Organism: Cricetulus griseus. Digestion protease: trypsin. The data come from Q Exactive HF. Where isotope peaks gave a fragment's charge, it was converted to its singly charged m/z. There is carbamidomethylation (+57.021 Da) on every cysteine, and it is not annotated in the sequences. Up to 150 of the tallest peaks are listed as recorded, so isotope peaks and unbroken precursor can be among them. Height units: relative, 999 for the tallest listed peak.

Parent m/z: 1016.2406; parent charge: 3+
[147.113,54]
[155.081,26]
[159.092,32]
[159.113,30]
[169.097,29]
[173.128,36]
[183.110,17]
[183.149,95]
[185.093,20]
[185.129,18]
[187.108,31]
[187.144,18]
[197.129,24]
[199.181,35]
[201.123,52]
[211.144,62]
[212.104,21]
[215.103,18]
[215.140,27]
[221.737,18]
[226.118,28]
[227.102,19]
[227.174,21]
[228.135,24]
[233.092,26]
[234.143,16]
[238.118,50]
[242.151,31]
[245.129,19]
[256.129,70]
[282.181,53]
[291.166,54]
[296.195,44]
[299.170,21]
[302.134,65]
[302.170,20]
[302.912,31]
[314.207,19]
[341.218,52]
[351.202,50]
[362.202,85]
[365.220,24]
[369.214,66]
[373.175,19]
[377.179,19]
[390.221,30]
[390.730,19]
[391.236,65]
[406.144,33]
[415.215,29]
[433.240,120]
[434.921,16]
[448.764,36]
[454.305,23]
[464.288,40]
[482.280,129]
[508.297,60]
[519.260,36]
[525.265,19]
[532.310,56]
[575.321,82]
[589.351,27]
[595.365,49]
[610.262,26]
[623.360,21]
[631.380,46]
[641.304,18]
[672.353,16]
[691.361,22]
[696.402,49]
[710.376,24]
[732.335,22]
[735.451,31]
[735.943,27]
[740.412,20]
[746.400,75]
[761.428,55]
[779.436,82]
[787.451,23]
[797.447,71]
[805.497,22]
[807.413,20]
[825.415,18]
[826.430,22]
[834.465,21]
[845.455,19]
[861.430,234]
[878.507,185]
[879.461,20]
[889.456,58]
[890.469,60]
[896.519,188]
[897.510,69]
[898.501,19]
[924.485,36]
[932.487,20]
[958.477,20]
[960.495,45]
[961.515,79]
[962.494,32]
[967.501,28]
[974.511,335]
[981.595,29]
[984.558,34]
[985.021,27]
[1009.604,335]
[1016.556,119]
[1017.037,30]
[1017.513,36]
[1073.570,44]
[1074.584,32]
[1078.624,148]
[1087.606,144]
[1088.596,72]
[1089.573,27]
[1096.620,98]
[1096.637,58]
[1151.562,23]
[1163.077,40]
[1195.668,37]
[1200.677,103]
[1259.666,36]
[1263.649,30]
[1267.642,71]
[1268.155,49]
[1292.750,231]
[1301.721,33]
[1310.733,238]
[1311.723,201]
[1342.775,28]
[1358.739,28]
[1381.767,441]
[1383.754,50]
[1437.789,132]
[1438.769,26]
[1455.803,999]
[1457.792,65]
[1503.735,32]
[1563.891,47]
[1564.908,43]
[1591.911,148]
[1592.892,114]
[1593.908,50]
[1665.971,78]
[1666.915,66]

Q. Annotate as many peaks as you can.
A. 147.11 y1 +K, 234.14 y2 +S, 291.17 y3 +G, 362.20 y4 +A, 433.24 y5 +A, 532.31 y6 +V, 631.38 y7 +V, 746.40 y8 +D, 861.43 y9 +D, 974.51 y10 +L, 1087.61 y11 +L, 1200.68 y12 +L, 1301.72 y13 +T, 1358.74 y14 +G, 1455.80 y15 +P, 482.28 b4, 595.37 b5 +L, 696.40 b6 +T, 797.45 b7 +T, 896.52 b8 +V, 448.76 b8(2+), 1009.60 b9 +I, 1096.64 b10 +S, 1310.73 b12 +VD, 1381.77 b13 +A, 1591.91 b15 +PL, 1437.79 y15-H2O, 1438.77 y15-NH3, 779.44 b7-H2O, 390.22 b7-H2O(2+), 878.51 b8-H2O, 1078.62 b10-H2O, 589.35 b11-H2O(2+), 787.45 b15-H2O(2+), 155.08 PG internal, 159.11 SV-CO internal, 169.10 AP internal, 173.13 TV-CO internal, 183.15 LP-CO internal, 187.11 SV internal, 187.14 LT-CO internal, 197.13 LT-H2O internal, 199.18 LL-CO internal, 201.12 TV internal, 211.14 LP internal, 215.10 VD internal, 215.14 LT internal, 227.17 LL internal, 238.12 PGT-H2O internal, 242.15 VAA internal, 256.13 PGT internal, 282.18 APL internal, 296.20 TVI-H2O internal, 299.17 VAAG internal, 302.13 SVD internal, 302.17 TTV internal, 314.21 TVI internal, 341.22 VVAA internal, 365.22 PLPG internal, 369.21 LPGT internal, 415.22 ISVD internal

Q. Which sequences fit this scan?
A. RLPDLTTVISVDAPLPGTLLLDDVVAAGSK - 0.99

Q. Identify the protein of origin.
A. Medium-chain acyl-CoA ligase ACSF2, mitochondrial (Acsf2, G3HBE7), residues 209 to 238.

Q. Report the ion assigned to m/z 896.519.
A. The identity of the m/z 896.519 peak is b8: the first 8 residues (RLPDLTTV), charge 1+.

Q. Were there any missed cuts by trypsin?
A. Missed cleavage count: 1; located after R1.

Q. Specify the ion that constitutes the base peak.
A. mz=1455.803; ion=y15; description=the last 15 residues (PGTLLLDDVVAAGSK), charge 1+